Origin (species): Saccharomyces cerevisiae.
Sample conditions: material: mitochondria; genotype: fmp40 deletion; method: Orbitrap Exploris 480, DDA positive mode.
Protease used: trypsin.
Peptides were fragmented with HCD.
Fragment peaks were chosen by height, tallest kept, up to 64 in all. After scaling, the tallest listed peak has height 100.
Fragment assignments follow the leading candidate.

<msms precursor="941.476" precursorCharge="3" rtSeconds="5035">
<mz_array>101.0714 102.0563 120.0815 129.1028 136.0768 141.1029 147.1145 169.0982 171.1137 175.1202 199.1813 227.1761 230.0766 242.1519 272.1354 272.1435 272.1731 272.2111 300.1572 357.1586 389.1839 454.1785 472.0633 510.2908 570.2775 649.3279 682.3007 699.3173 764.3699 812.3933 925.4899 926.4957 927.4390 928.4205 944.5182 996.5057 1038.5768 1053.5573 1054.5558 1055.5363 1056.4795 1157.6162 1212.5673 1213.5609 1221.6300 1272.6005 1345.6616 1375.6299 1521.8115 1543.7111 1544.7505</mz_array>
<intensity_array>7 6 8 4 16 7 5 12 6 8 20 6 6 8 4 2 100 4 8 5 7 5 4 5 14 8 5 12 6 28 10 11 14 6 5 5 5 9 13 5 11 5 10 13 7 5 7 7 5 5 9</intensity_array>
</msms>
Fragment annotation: y1+ 175.12; y2+ 272.17; y5+ 649.33; y6+ 764.37; y7+ 927.44; y8+ 1056.48; y10+ 1212.57; y11+ 1375.63; y13+ 1543.71; b2+ 227.18; b9+ 925.49; b10+ 1038.58; a2+ 199.18; int. PA-CO 141.10; int. PA 169.10; int. LQ 242.15; int. PAYG 389.18; int. PGMANV 570.28; imm(Q) 101.07; imm(E) 102.06; imm(Y) 136.08; b9+ isotope 926.50; y10+ isotope 1213.56
Sequence: LIPGMANVEILQPAYGVEYDYVDPR
Match confidence: 99%
Bond coverage: 12 of 24
From protein: Mitochondrial translation optimization protein 1 (MTO1, P53070)
Protein positions: 367-391
Protein's organism: Saccharomyces cerevisiae
Neutral mass: 2821.406 Da
Stretches of unproven order: P3-E9, L11-Q12, P13-A14, G16-V17, Y21-D23